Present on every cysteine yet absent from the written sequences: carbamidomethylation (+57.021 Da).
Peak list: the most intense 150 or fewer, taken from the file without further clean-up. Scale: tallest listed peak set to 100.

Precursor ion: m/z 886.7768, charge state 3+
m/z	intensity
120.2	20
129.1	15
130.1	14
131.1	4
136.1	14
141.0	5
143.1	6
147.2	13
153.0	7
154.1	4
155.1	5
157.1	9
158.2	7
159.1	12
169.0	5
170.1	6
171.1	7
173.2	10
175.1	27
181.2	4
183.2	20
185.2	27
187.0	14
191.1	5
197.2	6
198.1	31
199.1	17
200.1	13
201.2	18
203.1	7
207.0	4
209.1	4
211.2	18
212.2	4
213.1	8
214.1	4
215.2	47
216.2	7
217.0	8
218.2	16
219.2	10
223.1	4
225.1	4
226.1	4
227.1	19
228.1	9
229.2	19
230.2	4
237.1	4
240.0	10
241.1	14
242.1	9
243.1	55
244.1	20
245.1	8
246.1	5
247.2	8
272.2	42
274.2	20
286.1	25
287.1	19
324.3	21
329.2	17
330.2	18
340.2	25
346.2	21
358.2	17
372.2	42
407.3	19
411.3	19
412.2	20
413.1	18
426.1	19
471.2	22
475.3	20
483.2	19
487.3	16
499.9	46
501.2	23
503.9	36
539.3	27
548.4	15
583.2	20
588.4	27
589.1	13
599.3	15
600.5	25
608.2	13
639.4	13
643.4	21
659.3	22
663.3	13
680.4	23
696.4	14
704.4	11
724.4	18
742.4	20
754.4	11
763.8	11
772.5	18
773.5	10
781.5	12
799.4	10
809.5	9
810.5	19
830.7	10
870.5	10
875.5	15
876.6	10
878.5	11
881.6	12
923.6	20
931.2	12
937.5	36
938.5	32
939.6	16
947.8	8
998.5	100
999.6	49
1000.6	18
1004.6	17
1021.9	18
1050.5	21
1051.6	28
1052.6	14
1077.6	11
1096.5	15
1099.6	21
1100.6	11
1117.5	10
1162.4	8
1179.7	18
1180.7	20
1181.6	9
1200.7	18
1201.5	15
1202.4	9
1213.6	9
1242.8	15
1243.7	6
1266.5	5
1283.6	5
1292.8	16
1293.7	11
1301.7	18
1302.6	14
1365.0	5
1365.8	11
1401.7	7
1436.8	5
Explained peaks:
imm F: 120.2
imm Y: 136.1
b2-18: 141.0
y1-18: 157.1
b2: 159.1
y1: 175.1
b3-18: 198.1
y2: 272.2
b5-18: 412.2
b6-18: 483.2
b6: 501.2
y6: 680.4
b9: 799.4
y7: 809.5
y9: 937.5
y10: 1050.5
y11: 1179.7
b25(2+): 1242.8
y12: 1292.8
y12+i: 1293.7
Rank 1: ASGVDAVQAFYDAALELGAESLHAPR
Probability: 90%
Alternative assignments: none in contention
Modified residues: none
Formula: C117H180N32O39
Matched intensity: 16%
Bonds covered: 11 of 25
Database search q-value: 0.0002
Protein: Glyoxalase family protein (MSMEG_0884, A0QQU9)
Protein positions: 71-96
Protein's organism: Mycolicibacterium smegmatis

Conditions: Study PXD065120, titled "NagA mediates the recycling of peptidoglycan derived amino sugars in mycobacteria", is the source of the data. The sample was obtained from Mycolicibacterium smegmatis. Conditions of this sample: material: whole cells; medium: Middlebrook 7H9; time: mid-exponential phase (OD600 0.8); genotype: nagA deletion mutant. Proteins were digested with trypsin. Mass spectrometer: Orbitrap Fusion. Fragment tolerance: 0.5 m/z.